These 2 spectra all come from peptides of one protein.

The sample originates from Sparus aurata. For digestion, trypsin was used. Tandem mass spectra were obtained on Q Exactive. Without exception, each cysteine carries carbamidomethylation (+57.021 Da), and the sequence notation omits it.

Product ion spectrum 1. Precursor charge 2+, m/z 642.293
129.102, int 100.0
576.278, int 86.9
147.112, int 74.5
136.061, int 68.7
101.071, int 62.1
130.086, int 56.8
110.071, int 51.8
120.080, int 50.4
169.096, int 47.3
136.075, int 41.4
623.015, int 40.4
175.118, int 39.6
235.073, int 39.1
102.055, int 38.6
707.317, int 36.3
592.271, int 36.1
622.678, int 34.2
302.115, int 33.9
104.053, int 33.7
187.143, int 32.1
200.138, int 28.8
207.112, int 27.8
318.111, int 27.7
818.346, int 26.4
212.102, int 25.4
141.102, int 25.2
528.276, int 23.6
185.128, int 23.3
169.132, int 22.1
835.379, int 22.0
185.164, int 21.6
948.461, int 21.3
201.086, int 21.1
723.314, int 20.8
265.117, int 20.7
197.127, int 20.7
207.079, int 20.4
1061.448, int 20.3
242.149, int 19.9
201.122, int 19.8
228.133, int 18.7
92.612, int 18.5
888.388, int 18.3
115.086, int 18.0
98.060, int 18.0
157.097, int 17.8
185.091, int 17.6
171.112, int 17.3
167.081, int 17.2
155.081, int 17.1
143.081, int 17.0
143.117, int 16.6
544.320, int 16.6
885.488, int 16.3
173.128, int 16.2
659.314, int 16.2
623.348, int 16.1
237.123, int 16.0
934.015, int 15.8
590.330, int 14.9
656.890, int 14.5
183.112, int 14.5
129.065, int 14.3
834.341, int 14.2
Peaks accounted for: y_1 +K 147.11, y_6 576.28, y_7 +M 707.32, y_8 +Q 835.38, y_9 +I 948.46, b_2 +M[Oxidation]S 235.07, y_1-H2O 129.10, y_1-NH3 130.09, y_8-NH3 818.35, b_3-H2O 318.11, a_2 207.08, Imm-Q 101.07, Imm-M 104.05
Call: M[Oxidation]STIQMPSGGMK - almost certain, 99%

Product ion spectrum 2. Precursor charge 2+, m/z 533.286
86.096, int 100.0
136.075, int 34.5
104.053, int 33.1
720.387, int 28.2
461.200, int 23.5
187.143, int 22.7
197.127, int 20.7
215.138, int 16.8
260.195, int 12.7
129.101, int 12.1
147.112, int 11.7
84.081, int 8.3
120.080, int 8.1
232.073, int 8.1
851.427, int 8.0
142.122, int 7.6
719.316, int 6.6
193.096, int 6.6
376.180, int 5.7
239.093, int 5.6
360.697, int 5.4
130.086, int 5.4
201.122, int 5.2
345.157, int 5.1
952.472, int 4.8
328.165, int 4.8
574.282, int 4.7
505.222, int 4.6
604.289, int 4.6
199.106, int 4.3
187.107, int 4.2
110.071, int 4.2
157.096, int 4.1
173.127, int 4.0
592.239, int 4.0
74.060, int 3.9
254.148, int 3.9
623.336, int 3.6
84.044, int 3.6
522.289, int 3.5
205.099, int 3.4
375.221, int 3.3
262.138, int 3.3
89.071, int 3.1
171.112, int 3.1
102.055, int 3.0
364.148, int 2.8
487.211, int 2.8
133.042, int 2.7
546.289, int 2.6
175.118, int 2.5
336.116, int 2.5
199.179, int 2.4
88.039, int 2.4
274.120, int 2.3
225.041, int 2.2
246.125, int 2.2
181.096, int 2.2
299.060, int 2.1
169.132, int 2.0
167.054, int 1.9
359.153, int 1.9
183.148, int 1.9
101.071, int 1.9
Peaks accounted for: y_1 +K 147.11, y_2 +I 260.20, y_3 +D 375.22, y_4 +F 522.29, y_5 +T 623.34, y_6 +P 720.39, y_6++ 360.70, y_7 +M 851.43, y_8 +T 952.47, b_2 +IT 215.14, y_1-H2O 129.10, y_1-NH3 130.09, b_2-H2O 197.13, b_3-H2O 328.17, a_2 187.14, internal PT-CO 171.11, internal PT-H2O 181.10, internal PT 199.11, internal TFD 364.15, internal PTFD 461.20, internal PTFDI 574.28, Imm-T 74.06, Imm-K-NH3 84.08, Imm-L/I 86.10, Imm-D 88.04, Imm-M 104.05, Imm-F 120.08
Call: ITMPTFDIK - almost certain, 99%
Looks chimeric with: ACLISLGYDVENDK, 3+, precursor 532.92. Ions: b_2 232.07, y_2 262.14, b_3 345.16, y_3 376.18, y_4 505.22, y_5 604.29, y_6 719.32

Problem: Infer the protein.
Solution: AHNAK nucleoprotein (AHNAK, A0A671VWS5).